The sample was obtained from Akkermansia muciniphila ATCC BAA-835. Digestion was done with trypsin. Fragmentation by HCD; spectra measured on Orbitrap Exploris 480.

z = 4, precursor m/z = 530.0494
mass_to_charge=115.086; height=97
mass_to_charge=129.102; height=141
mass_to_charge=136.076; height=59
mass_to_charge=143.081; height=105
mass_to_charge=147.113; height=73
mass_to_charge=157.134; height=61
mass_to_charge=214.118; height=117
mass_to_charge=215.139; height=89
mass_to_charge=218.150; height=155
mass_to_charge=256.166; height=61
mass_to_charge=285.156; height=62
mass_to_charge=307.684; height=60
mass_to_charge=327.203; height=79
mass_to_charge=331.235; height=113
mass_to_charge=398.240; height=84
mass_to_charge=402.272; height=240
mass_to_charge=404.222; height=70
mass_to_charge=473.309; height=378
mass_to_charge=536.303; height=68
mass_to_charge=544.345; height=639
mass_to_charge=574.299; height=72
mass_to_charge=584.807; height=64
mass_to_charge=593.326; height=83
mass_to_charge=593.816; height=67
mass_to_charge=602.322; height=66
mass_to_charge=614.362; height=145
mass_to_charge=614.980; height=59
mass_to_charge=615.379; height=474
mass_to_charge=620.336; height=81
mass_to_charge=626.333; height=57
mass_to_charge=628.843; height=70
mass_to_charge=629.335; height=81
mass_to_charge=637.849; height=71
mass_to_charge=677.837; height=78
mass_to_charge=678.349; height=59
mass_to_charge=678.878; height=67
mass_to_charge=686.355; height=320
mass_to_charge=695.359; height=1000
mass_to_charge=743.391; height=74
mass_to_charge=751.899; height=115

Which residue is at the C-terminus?
Lysine [K].

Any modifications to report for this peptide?
No.

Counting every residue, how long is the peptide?
Its length is 21 residues.

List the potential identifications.
ELGTHKPLNVNADLAAAALAK (0.99)

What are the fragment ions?
115.086  internal-AA-CO
129.102  y1-H2O+
143.081  internal-AA
147.113  y1+
214.118  internal-NV
215.139  a2+
218.150  y2+
256.166  internal-LAA
285.156  internal-VNA
327.203  internal-LNV
331.235  y3+
402.272  y4+
473.309  y5+
536.303  b10-H2O++
544.345  y6+
593.326  b11-H2O++
593.816  b11-NH3++
602.322  b11++
615.379  y7+
628.843  b12-H2O++
629.335  b12-NH3++
637.849  b12++
686.355  b13-H2O++
695.359  b13++
743.391  b14-NH3++
751.899  b14++

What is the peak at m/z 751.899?
Ion: b14++. m/z: 751.899. Corresponds to the first 14 residues (ELGTHKPLNVNADL), charge 2+.

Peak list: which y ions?
y1, y2, y3, y4, y5, y6 and y7.